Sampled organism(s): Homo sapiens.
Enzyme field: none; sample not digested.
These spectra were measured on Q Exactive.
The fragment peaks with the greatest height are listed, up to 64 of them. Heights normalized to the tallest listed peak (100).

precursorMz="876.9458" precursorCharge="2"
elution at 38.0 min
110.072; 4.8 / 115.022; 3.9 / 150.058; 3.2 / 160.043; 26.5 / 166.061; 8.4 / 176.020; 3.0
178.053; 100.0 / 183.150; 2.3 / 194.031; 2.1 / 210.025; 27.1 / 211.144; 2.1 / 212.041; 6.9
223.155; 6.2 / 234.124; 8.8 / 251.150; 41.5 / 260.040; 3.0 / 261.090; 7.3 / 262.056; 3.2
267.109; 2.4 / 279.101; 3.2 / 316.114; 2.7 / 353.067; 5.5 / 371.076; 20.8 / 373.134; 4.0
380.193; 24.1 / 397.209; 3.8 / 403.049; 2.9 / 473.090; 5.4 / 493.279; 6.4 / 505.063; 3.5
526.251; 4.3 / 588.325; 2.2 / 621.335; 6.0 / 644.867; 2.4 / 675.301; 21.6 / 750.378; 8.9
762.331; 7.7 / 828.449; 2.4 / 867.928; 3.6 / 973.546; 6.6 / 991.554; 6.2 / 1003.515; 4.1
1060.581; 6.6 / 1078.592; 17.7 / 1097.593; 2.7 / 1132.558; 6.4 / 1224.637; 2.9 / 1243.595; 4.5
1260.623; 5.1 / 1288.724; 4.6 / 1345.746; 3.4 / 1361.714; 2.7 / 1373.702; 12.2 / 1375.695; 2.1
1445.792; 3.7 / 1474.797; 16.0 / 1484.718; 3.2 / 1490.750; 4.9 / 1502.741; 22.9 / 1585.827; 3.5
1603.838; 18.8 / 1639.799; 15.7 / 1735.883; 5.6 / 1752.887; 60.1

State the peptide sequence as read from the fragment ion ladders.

Neutral mass 1751.877 Da (precursor m/z 876.9458, 2+).

Stepping through the y ions from the C-terminus, beginning from water plus a proton (19.018):
y1 150.058: +131.040 = M
y2 279.101: +129.043 = E
y? 675.301: +396.200 = unidentified residues
y? 762.331: +87.030 = S
y? 1003.515: +241.184 = possibly K + L/I (order not shown)
y? 1132.558: +129.043 = E
y? 1260.623: +128.065 = Q
y? 1373.702: +113.079 = L/I
y? 1502.741: +129.039 = E
y? 1639.799: +137.058 = H
From the last y ion to the whole peptide (MH+): 113.09 = L/I

The b ladder begins at 1.007 (a proton) and is read from the N-terminus:
b2 251.150: +250.143 = possibly H + L/I (order not shown)
b3 380.193: +129.043 = E
b4 493.279: +113.086 = L/I
b5 621.335: +128.056 = Q
b6 750.378: +129.043 = E
b8 991.554: +241.176 = possibly K + L/I (order not shown)
b9 1078.592: +87.038 = S
b11 1288.724: +210.132 = possibly L/I + P (order not shown)
b12 1345.746: +57.022 = G
b13 1474.797: +129.051 = E
b14 1603.838: +129.041 = E
Subtract the last b ion from the whole peptide (MH+, less water): 131.04 = M

Putting the steps together: LHELQE[241.176 Da]S[210.132 Da]GEEM. This is not a full sequence. L stands for leucine or isoleucine, which have the same mass.

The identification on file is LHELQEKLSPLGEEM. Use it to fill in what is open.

241.176 Da is KL, whose residues add up to 241.179.
210.132 Da is PL, whose residues add up to 210.137.
Peptide mass: 1751.876 Da (calculated).

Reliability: 0.99
Fragment assignments:
150.06  y1
279.10  y2
675.30  y6
762.33  y7
1003.52  y9
1132.56  y10
1260.62  y11
1373.70  y12
1502.74  y13
1639.80  y14
251.15  b2
380.19  b3
493.28  b4
621.34  b5
750.38  b6
991.55  b8
1078.59  b9
588.33  b10 2+
1288.72  b11
644.87  b11 2+
1345.75  b12
1474.80  b13
1603.84  b14
261.09  y2-H2O
1243.60  y11-NH3
1484.72  y13-H2O
973.55  b8-H2O
1060.58  b9-H2O
1585.83  b14-H2O
223.16  a2
1752.89  p
183.15  int(PL-CO)
211.14  int(PL)
267.11  int(HE)
316.11  int(GEE)
397.21  int(PLGE)
526.25  int(PLGEE)
110.07  Imm-H